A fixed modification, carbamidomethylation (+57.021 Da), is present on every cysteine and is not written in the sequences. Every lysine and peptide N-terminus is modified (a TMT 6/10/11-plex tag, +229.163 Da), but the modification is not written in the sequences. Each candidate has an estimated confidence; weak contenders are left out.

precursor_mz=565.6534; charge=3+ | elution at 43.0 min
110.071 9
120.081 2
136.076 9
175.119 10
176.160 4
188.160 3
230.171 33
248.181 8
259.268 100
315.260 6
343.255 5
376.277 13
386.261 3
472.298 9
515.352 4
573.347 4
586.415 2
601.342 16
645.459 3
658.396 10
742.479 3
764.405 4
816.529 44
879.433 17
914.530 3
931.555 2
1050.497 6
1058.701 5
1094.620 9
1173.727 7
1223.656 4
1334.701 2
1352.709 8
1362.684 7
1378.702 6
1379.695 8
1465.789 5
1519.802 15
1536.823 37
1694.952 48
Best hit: LEEYN[Deamidated]GNLKR
Conf.: 0.99
Precursor error: -1.2 ppm
Matched intensity: 50%
Backbone bonds with an ion: 7 of 9
Observed mass: 1693.938 Da
Peaks accounted for: {"1694.95": "precursor", "816.53": "y5", "230.17": "tag ion", "879.43": "b5", "601.34": "b3", "175.12": "y1", "1094.62": "y7", "136.08": "immonium Y", "472.30": "b2", "1352.71": "y9", "1050.50": "b7", "315.26": "a1", "343.26": "b1", "764.41": "b4", "1223.66": "y8", "515.35": "y2-NH3", "573.35": "a3", "914.53": "y6-NH3", "645.46": "y3", "742.48": "y4-NH3", "931.56": "y6", "1334.70": "y9-H2O"}

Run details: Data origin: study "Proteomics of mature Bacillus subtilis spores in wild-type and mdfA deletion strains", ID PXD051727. The sample was obtained from Bacillus subtilis PY79. The sample: strain: PY79; material: mature spores; extract: high pH reversed-phase peptide fraction; fraction: 3. Cleavage enzyme: trypsin. Analysis was carried out on Orbitrap Fusion.